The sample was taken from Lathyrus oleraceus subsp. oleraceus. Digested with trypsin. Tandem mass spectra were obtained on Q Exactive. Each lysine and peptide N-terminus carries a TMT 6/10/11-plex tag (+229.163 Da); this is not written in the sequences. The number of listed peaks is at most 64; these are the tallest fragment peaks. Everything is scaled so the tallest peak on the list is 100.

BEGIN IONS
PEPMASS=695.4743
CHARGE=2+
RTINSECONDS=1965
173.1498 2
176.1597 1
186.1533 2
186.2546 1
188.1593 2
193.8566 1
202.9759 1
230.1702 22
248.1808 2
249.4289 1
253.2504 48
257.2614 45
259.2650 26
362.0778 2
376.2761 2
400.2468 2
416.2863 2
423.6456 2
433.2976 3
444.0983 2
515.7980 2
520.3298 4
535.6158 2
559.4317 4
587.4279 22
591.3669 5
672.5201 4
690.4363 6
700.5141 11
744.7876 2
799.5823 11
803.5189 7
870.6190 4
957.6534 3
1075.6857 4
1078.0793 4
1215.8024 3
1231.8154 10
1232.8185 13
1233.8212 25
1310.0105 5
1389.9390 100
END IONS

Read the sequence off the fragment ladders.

The neutral mass is 1388.934 Da for the 2+ precursor at m/z 695.4743.

y series, C-terminal residue first, counted from water plus a proton (19.018):
y1 376.2761: +357.2583 = K(+229.16)
y2 433.2976: +57.0215 = G
y3 520.3298: +87.0322 = S
y4 591.3669: +71.0371 = A
y5 690.4363: +99.0694 = V
y6 803.5189: +113.0826 = L/I
Intact peptide (MH+) less the final y ion: 586.42 = K(+229.16) with the terminal +229.16

b series | from N-terminus | start H+ (1.007):
b1 587.4279: +586.4206 = K(+229.16) with the terminal +229.16
b2 700.5141: +113.0862 = L/I
b3 799.5823: +99.0682 = V
b4 870.6190: +71.0367 = A
b5 957.6534: +87.0344 = S
End of the b ladder to MH+ - H2O: 414.28 = a gap, perhaps G + K(+229.16)

Matched peptide: KLVASGK. Calculated mass: 1388.932 Da. The steps do not tell L from I, so the letters chosen there are not shown by the ladders.

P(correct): 0.99
Peaks accounted for: y1 (376.2761) | y2 (433.2976) | y3 (520.3298) | y4 (591.3669) | y5 (690.4363) | y6 (803.5189) | b1 (587.4279) | b2 (700.5141) | b3 (799.5823) | b4 (870.6190) | b5 (957.6534) | a1 (559.4317) | a2 (672.5201) | p (1389.9390) | tag ion (230.1702)